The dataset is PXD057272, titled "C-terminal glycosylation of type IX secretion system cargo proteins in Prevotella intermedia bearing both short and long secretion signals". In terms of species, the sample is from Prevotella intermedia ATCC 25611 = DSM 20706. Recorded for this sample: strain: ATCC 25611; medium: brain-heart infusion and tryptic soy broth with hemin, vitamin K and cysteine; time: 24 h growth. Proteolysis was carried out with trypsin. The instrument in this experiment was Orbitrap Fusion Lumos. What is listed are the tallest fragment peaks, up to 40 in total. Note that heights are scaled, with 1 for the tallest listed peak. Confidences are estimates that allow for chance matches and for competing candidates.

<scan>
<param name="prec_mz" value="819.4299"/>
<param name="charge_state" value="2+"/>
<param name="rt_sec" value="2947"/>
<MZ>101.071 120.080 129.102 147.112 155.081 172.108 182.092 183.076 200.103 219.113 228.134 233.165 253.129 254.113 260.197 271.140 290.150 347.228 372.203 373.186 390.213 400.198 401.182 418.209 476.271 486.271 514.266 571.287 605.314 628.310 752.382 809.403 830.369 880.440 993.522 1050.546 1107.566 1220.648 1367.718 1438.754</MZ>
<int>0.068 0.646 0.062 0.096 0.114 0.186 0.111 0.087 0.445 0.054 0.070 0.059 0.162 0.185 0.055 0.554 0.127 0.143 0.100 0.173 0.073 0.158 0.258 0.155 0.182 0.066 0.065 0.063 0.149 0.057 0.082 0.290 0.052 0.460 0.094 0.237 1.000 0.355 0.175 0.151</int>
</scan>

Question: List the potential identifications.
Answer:
1. QAAFLGGIAGFEESIK 99%

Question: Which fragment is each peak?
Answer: 1107.566 [y11]; 120.080 [F immonium]; 271.140 [b3]; 880.440 [y8]; 200.103 [b2]; 1220.648 [y12]; 809.403 [y7]; 401.182 [b4-NH3]; 1050.546 [y10]; 172.108 [a2]; 254.113 [b3-NH3]; 476.271 [y4]; 1367.718 [y13]; 253.129 [b3-H2O]; 400.198 [b4-H2O]; 418.209 [b4]; 1438.754 [y14]; 605.314 [y5]; 347.228 [y3]; 290.150 [internal-AAF]; 182.092 [b2-H2O]; 147.112 [y1]; 993.522 [y9]; 183.076 [b2-NH3]; 752.382 [y6]; 390.213 [a4]; 228.134 [internal-LGG]; 101.071 [a1]; 514.266 [b5-NH3]; 571.287 [b6-NH3]; 129.102 [y1-H2O]; 628.310 [b7-NH3]; 260.197 [y2]; 219.113 [internal-AF]

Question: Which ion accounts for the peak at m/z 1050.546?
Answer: m/z 1050.546, ion y10, the last 10 residues (GIAGFEESIK), charge 1+.

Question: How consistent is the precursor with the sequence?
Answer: Theoretical m/z 819.4303; mass error -0.5 ppm.